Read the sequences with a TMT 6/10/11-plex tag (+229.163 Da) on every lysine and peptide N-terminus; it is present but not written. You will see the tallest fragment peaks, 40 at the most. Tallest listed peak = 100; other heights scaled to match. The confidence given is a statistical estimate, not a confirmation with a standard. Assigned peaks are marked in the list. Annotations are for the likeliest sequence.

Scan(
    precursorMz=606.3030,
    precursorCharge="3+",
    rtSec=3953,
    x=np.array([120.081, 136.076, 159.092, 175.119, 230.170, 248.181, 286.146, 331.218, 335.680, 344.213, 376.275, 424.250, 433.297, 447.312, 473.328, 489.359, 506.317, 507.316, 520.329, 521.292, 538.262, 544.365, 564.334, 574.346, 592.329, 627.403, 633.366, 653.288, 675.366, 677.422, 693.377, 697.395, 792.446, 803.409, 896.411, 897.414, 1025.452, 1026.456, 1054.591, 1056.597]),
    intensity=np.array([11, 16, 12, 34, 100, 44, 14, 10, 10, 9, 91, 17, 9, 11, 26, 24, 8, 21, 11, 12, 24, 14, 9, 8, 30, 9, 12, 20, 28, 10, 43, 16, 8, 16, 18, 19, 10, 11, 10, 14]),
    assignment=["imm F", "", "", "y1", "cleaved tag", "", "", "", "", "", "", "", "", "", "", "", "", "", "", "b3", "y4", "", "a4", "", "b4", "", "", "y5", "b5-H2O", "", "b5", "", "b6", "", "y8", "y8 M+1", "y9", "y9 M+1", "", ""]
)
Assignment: FSGATVEGSVDFTDR
Conf.: 99%
Modifications: only the fixed ones; Elemental formula: C76[13C]4H122N19[15N]O28; Monoisotopic mass: 1815.8842 Da; Mass error: +1.6 ppm; Bond coverage: 8 of 14; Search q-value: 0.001; Residues the ladder does not order: F1-G3, G8-V10, F12-D14

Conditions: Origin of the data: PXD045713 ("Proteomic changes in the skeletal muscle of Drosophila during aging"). The material is from Drosophila melanogaster. Sample conditions: run type: fraction series; strain: w1118; material: thorax (skeletal muscle), male; mixed conditions: age 1 week and 8 weeks; fraction: 14. The protease here was trypsin. The peptide ions were fragmented by HCD; the mass spectrometer was Orbitrap Fusion.